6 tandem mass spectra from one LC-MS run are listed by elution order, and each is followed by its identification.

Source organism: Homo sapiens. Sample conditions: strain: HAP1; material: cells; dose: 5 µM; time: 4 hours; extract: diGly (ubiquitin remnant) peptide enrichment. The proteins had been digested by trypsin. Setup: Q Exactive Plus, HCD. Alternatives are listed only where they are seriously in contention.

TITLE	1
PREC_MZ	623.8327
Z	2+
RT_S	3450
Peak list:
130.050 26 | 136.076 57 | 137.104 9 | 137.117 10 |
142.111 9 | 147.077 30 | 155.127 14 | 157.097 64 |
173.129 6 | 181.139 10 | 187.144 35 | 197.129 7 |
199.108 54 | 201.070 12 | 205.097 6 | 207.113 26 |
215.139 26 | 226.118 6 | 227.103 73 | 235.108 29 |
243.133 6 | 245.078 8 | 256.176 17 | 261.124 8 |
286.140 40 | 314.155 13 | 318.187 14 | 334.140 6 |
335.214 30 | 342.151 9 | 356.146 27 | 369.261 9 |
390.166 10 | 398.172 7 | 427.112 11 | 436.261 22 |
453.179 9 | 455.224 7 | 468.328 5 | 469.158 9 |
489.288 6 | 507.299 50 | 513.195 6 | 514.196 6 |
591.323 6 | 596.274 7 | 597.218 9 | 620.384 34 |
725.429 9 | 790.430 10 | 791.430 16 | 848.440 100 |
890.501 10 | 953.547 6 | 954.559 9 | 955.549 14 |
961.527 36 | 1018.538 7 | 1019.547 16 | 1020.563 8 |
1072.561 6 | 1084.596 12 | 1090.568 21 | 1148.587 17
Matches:
1. GVEIC[+125.0477]IATPGR[+6.0201] (prob. 90%)
Peak labels: 157.097 b2, 181.139 y1, 286.140 b3, 318.187 y3-NH3, 335.214 y3, 436.261 y4, 489.288 y5-H2O, 507.299 y5, 620.384 y6, 848.440 y7, 961.527 y8, 1072.561 y9-H2O, 1090.568 y9

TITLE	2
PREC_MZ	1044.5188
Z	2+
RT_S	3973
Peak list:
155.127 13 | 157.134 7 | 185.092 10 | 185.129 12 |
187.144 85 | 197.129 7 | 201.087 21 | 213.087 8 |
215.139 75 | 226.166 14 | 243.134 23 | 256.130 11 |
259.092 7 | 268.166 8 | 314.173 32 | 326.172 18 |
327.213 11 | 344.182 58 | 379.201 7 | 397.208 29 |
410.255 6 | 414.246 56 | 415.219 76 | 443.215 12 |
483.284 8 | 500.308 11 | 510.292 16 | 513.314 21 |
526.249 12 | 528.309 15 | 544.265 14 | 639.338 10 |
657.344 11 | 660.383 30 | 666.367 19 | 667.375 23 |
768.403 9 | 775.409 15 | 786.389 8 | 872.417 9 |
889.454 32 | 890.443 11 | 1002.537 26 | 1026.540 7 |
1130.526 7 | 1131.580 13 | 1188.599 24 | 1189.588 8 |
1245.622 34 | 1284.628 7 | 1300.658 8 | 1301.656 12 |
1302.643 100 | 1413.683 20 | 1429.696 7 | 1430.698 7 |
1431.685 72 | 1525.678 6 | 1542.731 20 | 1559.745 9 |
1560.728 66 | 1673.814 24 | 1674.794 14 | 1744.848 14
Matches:
1. TLEALEEGGGELNDFVSTAK(+8.01) (prob. 99%)
Peak labels: 155.127 y1, 157.134 internal AL-CO, 185.129 internal AL, 187.144 a2, 197.129 b2-H2O, 201.087 internal EA, 215.139 b2, 226.166 y2, 243.134 internal LE, 259.092 internal EE, 314.173 internal LEA, 326.172 b3-H2O, 327.213 y3, 344.182 b3, 397.208 b4-H2O, 414.246 y4, 415.219 b4, 443.215 internal EALE, 500.308 a5, 510.292 b5-H2O, 513.314 y5, 528.309 b5, 639.338 b6-H2O, 657.344 b6, 660.383 y6, 775.409 y7, 786.389 b7, 889.454 y8, 1002.537 y9, 1131.580 y10, 1188.599 y11, 1245.622 y12, 1284.628 y13-H2O, 1302.643 y13, 1413.683 y14-H2O, 1431.685 y14, 1542.731 y15-H2O, 1560.728 y15, 1673.814 y16, 1674.794 b16, 1744.848 y17

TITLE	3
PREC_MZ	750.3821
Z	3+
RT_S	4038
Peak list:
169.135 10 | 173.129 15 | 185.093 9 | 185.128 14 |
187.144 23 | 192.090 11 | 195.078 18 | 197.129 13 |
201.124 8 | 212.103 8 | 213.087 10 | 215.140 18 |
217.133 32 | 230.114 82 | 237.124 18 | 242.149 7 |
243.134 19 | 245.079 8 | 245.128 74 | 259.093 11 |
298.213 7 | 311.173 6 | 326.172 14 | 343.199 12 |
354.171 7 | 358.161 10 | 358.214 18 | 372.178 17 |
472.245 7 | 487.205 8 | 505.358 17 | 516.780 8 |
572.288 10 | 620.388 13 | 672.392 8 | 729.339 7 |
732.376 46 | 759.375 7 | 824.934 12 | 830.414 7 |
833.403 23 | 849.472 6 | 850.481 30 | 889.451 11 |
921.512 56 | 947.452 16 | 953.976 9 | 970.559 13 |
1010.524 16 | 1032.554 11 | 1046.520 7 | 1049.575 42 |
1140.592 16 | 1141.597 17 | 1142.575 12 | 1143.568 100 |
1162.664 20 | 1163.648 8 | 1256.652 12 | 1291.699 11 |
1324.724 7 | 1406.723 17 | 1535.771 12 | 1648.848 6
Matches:
1. TQLEELEDELQATEDAK(+8.01)LR(+10.01) (prob. 99%)
Peak labels: 185.128 y1, 212.103 b2-H2O, 213.087 b2-NH3, 215.140 internal LE-CO, 230.114 b2, 242.149 internal QL, 243.134 internal LE, 245.079 internal ED, 259.093 internal EE, 298.213 y2, 326.172 b3-NH3, 343.199 b3, 358.161 internal LED, 372.178 internal LEE, 472.245 b4, 487.205 internal ELED, 505.358 y4, 516.780 y9-NH3++, 620.388 y5, 759.375 y13-H2O++, 824.934 y14++, 850.481 y7, 889.451 y15++, 921.512 y8, 953.976 y16++, 1010.524 y17++, 1032.554 y9-NH3, 1049.575 y9, 1162.664 y10, 1291.699 y11, 1406.723 y12, 1535.771 y13, 1648.848 y14

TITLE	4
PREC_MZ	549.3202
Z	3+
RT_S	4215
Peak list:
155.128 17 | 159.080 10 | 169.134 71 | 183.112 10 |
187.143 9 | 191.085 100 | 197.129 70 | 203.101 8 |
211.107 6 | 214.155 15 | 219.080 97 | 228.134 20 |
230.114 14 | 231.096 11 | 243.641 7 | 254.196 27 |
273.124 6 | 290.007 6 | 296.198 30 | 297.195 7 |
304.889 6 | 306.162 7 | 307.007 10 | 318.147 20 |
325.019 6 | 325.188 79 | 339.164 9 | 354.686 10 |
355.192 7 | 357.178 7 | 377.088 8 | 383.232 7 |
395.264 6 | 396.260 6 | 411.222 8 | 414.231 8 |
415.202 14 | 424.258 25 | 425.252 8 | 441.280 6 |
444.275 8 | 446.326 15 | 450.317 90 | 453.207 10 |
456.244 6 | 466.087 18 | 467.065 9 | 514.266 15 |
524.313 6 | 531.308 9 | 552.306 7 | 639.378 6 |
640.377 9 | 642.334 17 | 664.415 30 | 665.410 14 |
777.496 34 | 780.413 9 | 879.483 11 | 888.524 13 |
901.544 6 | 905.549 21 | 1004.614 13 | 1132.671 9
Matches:
1. SMVPVQVQLDVPVVK(+8.01) (prob. 99%)
Peak labels: 155.128 y1, 169.134 internal VP-CO, 191.085 a2, 197.129 internal VP, 219.080 b2, 228.134 internal VQ, 254.196 y2, 296.198 internal VPV, 318.147 b3, 325.188 internal PVQ, 357.178 internal QLD, 395.264 internal VPVV, 411.222 internal DVPV, 415.202 b4, 424.258 internal VPVQ, 444.275 y8-H2O++, 450.317 y4, 456.244 internal VQLD, 514.266 b5, 642.334 b6, 664.415 y6, 777.496 y7, 888.524 y8-NH3, 905.549 y8, 1004.614 y9, 1132.671 y10

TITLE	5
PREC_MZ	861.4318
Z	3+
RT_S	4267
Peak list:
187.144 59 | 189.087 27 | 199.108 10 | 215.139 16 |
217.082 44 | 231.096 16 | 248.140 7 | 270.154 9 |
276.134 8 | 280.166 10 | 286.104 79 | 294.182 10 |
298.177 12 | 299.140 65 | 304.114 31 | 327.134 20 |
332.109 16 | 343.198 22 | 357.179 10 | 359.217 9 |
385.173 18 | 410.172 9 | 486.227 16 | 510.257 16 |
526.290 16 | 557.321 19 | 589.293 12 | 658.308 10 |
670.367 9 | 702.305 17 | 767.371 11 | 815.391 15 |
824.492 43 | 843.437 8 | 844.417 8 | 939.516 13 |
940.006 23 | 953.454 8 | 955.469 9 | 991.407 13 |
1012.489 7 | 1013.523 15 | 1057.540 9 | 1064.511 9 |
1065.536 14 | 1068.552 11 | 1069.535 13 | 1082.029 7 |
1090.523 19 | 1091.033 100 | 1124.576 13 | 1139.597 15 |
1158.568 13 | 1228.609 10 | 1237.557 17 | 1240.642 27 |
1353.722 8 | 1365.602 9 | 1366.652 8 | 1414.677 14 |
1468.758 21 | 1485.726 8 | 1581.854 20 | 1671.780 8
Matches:
1. YYTEFPTVLDITAEDPSK(+8.01)SYVK(+8.01) (prob. 99%)
Peak labels: 280.166 internal PTV-H2O, 298.177 internal PTV, 299.140 a2, 327.134 b2, 410.172 b3-H2O, 526.290 internal PTVLD, 670.367 internal PSK(+8.01)SYV, 824.492 y7, 939.516 y8, 940.006 y17++, 1013.523 y18++, 1068.552 y9, 1069.535 y19-NH3++, 1139.597 y10, 1240.642 y11, 1353.722 y12, 1468.758 y13, 1581.854 y14

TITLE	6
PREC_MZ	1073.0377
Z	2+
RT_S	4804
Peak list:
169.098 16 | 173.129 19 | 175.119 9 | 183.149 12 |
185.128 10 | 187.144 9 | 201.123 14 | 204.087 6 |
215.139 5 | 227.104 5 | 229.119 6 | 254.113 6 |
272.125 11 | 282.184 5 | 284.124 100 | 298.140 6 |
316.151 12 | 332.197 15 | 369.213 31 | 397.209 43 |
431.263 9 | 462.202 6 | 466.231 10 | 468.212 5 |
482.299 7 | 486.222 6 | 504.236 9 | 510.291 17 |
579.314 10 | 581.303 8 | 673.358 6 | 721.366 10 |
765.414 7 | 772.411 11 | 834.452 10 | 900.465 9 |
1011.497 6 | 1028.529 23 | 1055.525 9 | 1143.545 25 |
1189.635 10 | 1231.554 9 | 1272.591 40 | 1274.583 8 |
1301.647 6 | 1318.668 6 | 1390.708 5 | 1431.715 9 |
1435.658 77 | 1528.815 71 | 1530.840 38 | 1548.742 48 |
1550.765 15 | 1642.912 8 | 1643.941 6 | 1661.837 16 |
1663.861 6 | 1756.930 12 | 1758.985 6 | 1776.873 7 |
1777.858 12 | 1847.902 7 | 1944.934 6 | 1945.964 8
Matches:
1. SLPADILYEDQQC[+125.0477]LVFR[+10.0083] (prob. 90%)
Peak labels: 169.098 internal PA, 173.129 a2, 185.128 y1, 201.123 b2, 229.119 internal DI, 282.184 internal LPA, 284.124 internal PAD, 332.197 y2, 369.213 b4, 397.209 internal LPAD, 431.263 y3, 466.231 b5-H2O, 510.291 internal PADIL, 579.314 b6-H2O, 673.358 internal PADILY, 772.411 y5, 900.465 y6, 1011.497 y7-NH3, 1028.529 y7, 1143.545 y8, 1272.591 y9, 1435.658 y10, 1548.742 y11, 1661.837 y12, 1776.873 y13, 1847.902 y14, 1944.934 y15